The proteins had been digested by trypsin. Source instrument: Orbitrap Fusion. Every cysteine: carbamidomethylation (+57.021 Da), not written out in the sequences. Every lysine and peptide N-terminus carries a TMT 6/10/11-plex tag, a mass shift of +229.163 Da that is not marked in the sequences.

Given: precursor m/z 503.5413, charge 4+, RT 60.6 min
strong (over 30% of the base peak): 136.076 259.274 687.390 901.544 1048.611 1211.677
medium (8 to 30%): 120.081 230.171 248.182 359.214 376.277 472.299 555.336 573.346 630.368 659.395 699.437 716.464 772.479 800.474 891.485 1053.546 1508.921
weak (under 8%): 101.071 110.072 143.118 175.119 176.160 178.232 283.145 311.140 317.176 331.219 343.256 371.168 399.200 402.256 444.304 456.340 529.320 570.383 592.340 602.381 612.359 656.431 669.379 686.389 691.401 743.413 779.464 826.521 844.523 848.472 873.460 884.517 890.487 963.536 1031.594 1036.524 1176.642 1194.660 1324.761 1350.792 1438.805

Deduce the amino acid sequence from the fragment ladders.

Taking the precursor at m/z 503.5413 with its charge of 4+, we get a neutral mass of 2010.136 Da.

y series, C-terminal end first, starting from the mass of water plus a proton (19.018):
y1 175.119: +156.101 = R
y 716.464: +541.345 = an unread stretch
y 844.523: +128.059 = Q
y 901.544: +57.021 = G
y 1048.611: +147.067 = F
y 1211.677: +163.066 = Y
y 1324.761: +113.084 = L/I
y 1438.805: +114.044 = a mass that would fit N, or G + G
Subtract the last y ion from the whole peptide (MH+): 572.34 = an unread stretch

The b series is read from the N-terminus and starts from a proton (1.007):
b1 359.214: +358.207 = E with the terminal +229.16
b2 472.299: +113.085 = L/I
b3 573.346: +101.047 = T
b4 630.368: +57.022 = G
b5 687.390: +57.022 = G
b6 800.474: +113.084 = L/I
b7 963.536: +163.062 = Y

The steps fix ELTGGLYFGQ(541.345 Da)R, where a mass stands for residues that they leave open. I and L are not distinguished.

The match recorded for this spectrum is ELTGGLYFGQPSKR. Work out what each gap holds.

Gap 541.345 -> PSK(tmt) (541.343)
Its calculated mass is 2010.130 Da, and the precursor gives 2010.136.

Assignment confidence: 0.99
Peak annotations:
* 1048.611 = y7
* 1211.677 = y8
* 687.390 = b5
* 901.544 = y6
* 136.076 = imm Y
* 800.474 = b6
* 716.464 = y4
* 699.437 = y4-NH3
* 230.171 = whole tag
* 630.368 = b4
* 359.214 = b1
* 772.479 = a6
* 120.081 = imm F
* 472.299 = b2
* 555.336 = b3-H2O
* 573.346 = b3
* 659.395 = a5
* 283.145 = internal-YF-CO
* 612.359 = b4-H2O
* 1438.805 = y11
* 1324.761 = y9
* 175.119 = y1
* 1031.594 = y7-NH3
* 331.219 = a1
* 1194.660 = y8-NH3
* 963.536 = b7
* 691.401 = y10 2+
* 444.304 = a2
* 884.517 = y6-NH3
* 844.523 = y5
* 669.379 = b5-H2O
* 311.140 = internal-YF
* 101.071 = imm Q
* 602.381 = y3-NH3